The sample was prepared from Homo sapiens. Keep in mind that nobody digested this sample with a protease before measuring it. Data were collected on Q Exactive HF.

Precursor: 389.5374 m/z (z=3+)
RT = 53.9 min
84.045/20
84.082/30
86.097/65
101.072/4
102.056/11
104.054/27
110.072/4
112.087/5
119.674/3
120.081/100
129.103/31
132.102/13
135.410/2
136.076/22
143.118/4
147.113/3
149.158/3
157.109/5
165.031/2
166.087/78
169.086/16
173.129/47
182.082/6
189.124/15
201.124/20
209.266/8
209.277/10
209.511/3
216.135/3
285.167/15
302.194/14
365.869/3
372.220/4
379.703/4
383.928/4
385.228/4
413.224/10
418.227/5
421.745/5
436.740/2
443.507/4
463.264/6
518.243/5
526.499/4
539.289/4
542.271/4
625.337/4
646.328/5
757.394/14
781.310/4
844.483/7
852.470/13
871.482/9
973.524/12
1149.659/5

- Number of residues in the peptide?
  The peptide has 9 residues.

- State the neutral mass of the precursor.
  1165.590 Da, obtained as 3 × (m/z − 1.00728).

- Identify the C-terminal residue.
  That is phenylalanine (F).

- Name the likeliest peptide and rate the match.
  RQQESKIMF
Confidence in the match: 99%
Runners-up: none in contention

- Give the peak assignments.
  166.087 = y1+, 625.337 = y5+, 285.167 = b2+, 413.224 = b3+, 542.271 = b4+, 757.394 = b6+, 852.470 = b7-H2O+, 385.228 = a3+, 216.135 = SK internal, 84.045 = imm(E-H2O), 84.082 = imm(K-NH3), 86.097 = imm(L/I), 101.072 = imm(Q), 102.056 = imm(E), 104.054 = imm(M), 112.087 = imm(R-NH3), 120.081 = imm(F)